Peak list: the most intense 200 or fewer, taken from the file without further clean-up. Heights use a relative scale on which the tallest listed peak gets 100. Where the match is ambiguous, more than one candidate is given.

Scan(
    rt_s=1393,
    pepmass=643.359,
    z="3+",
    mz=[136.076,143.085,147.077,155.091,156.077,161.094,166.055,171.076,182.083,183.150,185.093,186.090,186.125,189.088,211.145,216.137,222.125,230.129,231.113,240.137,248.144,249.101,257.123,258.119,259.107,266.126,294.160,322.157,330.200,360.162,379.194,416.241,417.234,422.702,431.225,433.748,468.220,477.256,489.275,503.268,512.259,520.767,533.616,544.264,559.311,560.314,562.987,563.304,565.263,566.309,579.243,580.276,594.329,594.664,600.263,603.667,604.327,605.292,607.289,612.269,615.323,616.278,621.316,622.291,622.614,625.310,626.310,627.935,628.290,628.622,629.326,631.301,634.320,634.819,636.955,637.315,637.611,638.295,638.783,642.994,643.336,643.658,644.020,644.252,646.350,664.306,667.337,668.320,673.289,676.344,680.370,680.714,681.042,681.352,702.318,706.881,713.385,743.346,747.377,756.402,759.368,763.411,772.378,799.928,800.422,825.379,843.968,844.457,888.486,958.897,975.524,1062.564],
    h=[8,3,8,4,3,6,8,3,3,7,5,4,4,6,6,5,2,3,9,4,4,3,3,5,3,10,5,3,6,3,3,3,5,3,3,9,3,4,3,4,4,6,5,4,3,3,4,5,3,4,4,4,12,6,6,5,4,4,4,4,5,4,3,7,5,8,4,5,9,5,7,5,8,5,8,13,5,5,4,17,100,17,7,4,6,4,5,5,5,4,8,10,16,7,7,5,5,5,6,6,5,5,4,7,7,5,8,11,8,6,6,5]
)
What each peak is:
330.200  y3 +PLT
417.234  y4 +S
975.524  y9
1062.564  y10 +S
266.126  b2 +HQ
594.329  b5 +KIS
681.352  b6 +S
433.748  b8^2+ +GK
477.256  b9^2+ +S
520.767  b10^2+ +S
706.881  b13^2+ +PFK
756.402  b14^2+ +V
799.928  b15^2+ +S
249.101  b2-NH3
512.259  b10-NH3^2+
634.320  b12-NH3^2+
634.819  b12-NH3^2+ iso1
Assignment: HQKISSGKSSPFKVSPLT, 0.90
Mods: none
Formula: C86H142N24O26
Calculated mass: 1927.0527 Da
Share of listed intensity explained: 15%
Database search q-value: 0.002
Source protein: Caveolae-associated protein 2 (CAVIN2, O95810)
Location: 279-296
Organism: Homo sapiens
Residues whose order the peaks leave open: H1-Q2, K3-S5, G7-K8, P11-K13, P16-T18

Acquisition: Sample source (organism): Homo sapiens. Experimental condition: material: blood serum; clinical group: healthy; extract: endogenous peptides (below 10 kDa ultrafiltrate, C18 desalted). Protease digestion: not performed. The experiment used Q Exactive HF as its mass spectrometer.